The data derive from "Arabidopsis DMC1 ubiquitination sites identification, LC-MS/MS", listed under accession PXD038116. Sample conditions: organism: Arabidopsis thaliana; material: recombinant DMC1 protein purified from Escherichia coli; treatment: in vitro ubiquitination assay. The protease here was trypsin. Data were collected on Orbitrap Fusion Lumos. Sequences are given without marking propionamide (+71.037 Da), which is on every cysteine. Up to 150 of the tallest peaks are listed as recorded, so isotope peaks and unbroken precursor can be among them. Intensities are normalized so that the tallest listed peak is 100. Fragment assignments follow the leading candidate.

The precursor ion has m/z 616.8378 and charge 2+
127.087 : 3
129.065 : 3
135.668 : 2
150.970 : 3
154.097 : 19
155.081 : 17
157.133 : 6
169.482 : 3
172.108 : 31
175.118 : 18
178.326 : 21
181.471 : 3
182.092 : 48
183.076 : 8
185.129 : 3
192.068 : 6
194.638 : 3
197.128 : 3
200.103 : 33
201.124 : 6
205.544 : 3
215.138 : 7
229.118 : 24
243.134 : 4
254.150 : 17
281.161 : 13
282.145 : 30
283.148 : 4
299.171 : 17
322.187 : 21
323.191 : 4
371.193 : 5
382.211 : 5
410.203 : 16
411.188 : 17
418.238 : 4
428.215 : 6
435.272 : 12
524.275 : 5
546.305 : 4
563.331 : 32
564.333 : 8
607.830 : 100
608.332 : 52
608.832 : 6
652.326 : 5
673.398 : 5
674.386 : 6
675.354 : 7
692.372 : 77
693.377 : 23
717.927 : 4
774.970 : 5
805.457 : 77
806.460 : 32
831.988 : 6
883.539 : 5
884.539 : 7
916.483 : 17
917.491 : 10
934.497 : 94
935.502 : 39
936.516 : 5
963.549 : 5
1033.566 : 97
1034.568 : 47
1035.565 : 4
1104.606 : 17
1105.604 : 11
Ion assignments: y1 (175.118) | y2 (322.187) | y3 (435.272) | y4 (563.331) | y5 (692.372) | y6 (805.457) | y7 (934.497) | y8 (1033.566) | y9 (1104.606) | b2 (200.103) | b3 (299.171) | b4 (428.215) | y4-17 (546.305) | y7-18 (916.483) | b2-18 (182.092) | b2-17 (183.076) | b3-18 (281.161) | b3-17 (282.145) | b4-18 (410.203) | b4-17 (411.188) | b5-17 (524.275) | b6-18 (652.326) | a2 (172.108) | precursor-18(2+) (607.830) | VE-28 internal (201.124) | EI-28 internal (215.138) | VE internal (229.118) | EI internal (243.134) | IEQ internal (371.193) | b3-17 M+1 (283.148) | y2 M+1 (323.191) | y4 M+1 (564.333) | precursor-18(2+) M+1 (608.332) | precursor-18(2+) M+2 (608.832) | y5 M+1 (693.377) | y6 M+1 (806.460) | y7-18 M+1 (917.491) | y7 M+1 (935.502) | y8 M+1 (1034.568) | y8 M+2 (1035.565) | y9 M+1 (1105.604)
Peptide call: QAVEIEQLFR - confident
Modifications: none | Formula: C55H89N15O17 | Calculated monoisotopic mass: 1231.6561 Da | Mass error: +4.0 ppm | Share of listed intensity explained: 86% | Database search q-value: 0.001 | Peptide ends: one end was not made by the enzyme | Order not fixed by the main ion series: none